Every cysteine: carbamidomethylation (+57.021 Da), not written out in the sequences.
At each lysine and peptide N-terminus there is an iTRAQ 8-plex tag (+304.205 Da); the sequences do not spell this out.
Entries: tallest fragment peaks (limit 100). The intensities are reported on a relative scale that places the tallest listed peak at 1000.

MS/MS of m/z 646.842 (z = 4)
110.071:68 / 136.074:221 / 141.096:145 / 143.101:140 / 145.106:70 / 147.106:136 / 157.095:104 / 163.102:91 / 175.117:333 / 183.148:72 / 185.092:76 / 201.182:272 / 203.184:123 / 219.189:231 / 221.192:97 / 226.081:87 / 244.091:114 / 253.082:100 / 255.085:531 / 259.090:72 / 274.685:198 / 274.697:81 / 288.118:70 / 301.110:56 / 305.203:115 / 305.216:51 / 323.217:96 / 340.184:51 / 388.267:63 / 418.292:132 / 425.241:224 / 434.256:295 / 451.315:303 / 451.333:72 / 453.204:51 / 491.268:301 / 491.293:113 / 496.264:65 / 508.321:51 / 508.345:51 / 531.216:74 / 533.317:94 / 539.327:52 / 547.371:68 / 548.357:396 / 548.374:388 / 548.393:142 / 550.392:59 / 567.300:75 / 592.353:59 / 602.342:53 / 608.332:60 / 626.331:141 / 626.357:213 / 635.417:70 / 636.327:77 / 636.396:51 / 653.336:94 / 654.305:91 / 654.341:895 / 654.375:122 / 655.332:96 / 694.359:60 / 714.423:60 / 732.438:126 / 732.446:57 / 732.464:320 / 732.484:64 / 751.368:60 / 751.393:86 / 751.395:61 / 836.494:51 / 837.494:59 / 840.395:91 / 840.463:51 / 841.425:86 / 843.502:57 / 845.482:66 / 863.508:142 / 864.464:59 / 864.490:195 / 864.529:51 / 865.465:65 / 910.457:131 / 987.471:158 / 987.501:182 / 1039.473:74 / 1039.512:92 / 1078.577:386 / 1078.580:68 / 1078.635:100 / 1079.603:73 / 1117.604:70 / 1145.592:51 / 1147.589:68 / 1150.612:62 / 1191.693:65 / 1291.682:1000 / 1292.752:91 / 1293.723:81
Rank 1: EGYPLVDIMTGENEPSPK - firm, 99%
Elemental formula: C100[13C]14H182N26[15N]2O37S
Bond coverage: 9 of 17
Precursor neutral mass: 2583.339 Da
Order not shown by the fragments: V6-D7, I8-E14, P15-S16
Annotation: 136.074 -> Imm-Y | 274.685 -> y2++ | 288.118 -> int. TGE | 425.241 -> int. PLVD | 434.256 -> b1 | 451.315 -> y1 | 491.268 -> b2 | 548.374 -> y2 | 626.357 -> a3 | 636.327 -> b3-H2O | 654.341 -> b3 | 732.464 -> y4 | 751.393 -> b4 | 843.502 -> y5-H2O | 864.490 -> b5 | 1078.577 -> b7

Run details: The sample was prepared from Arachis hypogaea. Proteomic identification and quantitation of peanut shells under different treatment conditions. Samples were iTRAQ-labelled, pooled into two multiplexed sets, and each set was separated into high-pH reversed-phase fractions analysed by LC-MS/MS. Experimental condition: run type: fraction series; material: shell; extract: high-pH reversed-phase peptide fraction; itraq channels: mixed treatment conditions. Peptides were generated by digestion with trypsin. Measured on TripleTOF 5600.